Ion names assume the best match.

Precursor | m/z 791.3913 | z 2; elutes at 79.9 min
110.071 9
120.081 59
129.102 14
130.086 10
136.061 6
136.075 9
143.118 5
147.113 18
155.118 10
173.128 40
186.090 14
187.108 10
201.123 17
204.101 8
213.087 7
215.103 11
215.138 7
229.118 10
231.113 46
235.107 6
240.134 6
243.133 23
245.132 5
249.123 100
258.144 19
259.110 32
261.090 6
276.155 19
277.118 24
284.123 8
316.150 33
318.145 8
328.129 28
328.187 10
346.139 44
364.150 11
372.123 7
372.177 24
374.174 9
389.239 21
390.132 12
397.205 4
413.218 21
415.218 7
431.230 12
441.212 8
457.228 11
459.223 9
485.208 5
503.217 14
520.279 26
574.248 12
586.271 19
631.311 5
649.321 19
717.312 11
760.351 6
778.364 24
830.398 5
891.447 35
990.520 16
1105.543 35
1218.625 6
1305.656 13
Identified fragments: a2 (249.12), immonium F (120.08), b3-H2O (346.14), internal-SI-CO (173.13), y9 (1105.54), y7 (891.45), internal-SID (316.15), b2-H2O (259.11), y4 (520.28), b2 (277.12), internal-LEE (372.18), y6 (778.36), internal-LE (243.13), y3 (389.24), y2-H2O (258.14), y2 (276.16), y5 (649.32), y1 (147.11), internal-SI (201.12), y8 (990.52), internal-LEEM (503.22), y1-H2O (129.10), y11 (1305.66), b5-H2O (574.25), internal-EEM (390.13), internal-DVLE (457.23), b3 (364.15), internal-DV (215.10), internal-IDV (328.19), y1-NH3 (130.09), internal-DV-CO (187.11), internal-ID (229.12), b4-H2O (459.22), internal-EML (374.17), internal-EEM-H2O (372.12), internal-SIDV (415.22), internal-LE-CO (215.14), y10 (1218.63), internal-FS (235.11), y6-H2O (760.35), internal-EM (261.09), internal-ML (245.13), y5-H2O (631.31)
Leading candidate: EFSIDVLEEMLEK (high, 99%)
Chemical formula: C70H112N14O25S; Precursor error: +2.3 ppm; Protein match: DNA-binding protein StpA (stpA, P0ACG2); Protein positions: 20-32; Protein's organism: Escherichia coli; Neutral mass: 1580.768 Da; Residues the ladder does not order: E1-F2

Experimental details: The specimen is from Escherichia coli. Enzyme used for proteolysis: trypsin. Mass spectrometer Q Exactive, fragmentation HCD.